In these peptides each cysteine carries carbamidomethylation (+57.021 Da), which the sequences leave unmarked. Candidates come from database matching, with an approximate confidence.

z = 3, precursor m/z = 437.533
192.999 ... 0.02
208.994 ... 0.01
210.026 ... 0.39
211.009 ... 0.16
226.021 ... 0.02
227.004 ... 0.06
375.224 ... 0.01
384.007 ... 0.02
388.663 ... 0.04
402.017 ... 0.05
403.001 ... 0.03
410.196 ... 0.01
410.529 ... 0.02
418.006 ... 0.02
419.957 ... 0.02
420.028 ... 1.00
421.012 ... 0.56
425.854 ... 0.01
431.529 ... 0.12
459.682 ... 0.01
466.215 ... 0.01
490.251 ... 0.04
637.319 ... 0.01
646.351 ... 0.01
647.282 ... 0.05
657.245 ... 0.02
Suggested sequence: QNHM(ox)FFDVEK (prob. 0.90)
PTMs: oxidation on M4; Monoisotopic mass: 1309.5761 Da; Share of listed intensity explained: 8%; Cleavages seen: 4 of 9; Taxon: Staphylococcus aureus; Precursor neutral mass: 1309.577 Da; Order not shown by the fragments: Q1-H3, M4-F5, V8-K10
Peak identities:
192.999 ... 0.02 [unknown]
208.994 ... 0.01 [unknown]
210.026 ... 0.39 [unknown]
211.009 ... 0.16 [unknown]
226.021 ... 0.02 [unknown]
227.004 ... 0.06 [unknown]
375.224 ... 0.01 [y3+]
384.007 ... 0.02 [unknown]
388.663 ... 0.04 [unknown]
402.017 ... 0.05 [unknown]
403.001 ... 0.03 [unknown]
410.196 ... 0.01 [unknown]
410.529 ... 0.02 [unknown]
418.006 ... 0.02 [unknown]
419.957 ... 0.02 [unknown]
420.028 ... 1.00 [unknown]
421.012 ... 0.56 [unknown]
425.854 ... 0.01 [unknown]
431.529 ... 0.12 [p-H2O+++]
459.682 ... 0.01 [b7-H2O++]
466.215 ... 0.01 [y7++]
490.251 ... 0.04 [y4+]
637.319 ... 0.01 [y5+]
646.351 ... 0.01 [unknown]
647.282 ... 0.05 [unknown]
657.245 ... 0.02 [b5-NH3+]

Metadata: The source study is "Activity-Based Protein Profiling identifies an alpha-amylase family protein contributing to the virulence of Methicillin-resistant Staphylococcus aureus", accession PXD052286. The sample under study is from Staphylococcus aureus. Conditions of this sample: strain: USA300 JE2; material: cells; medium: tryptic soy agar with 100 mM MgCl2; time: 24 h growth; extract: streptavidin enrichment of probe-labelled proteins. Proteins were digested with trypsin. Acquired on LTQ Orbitrap with CID.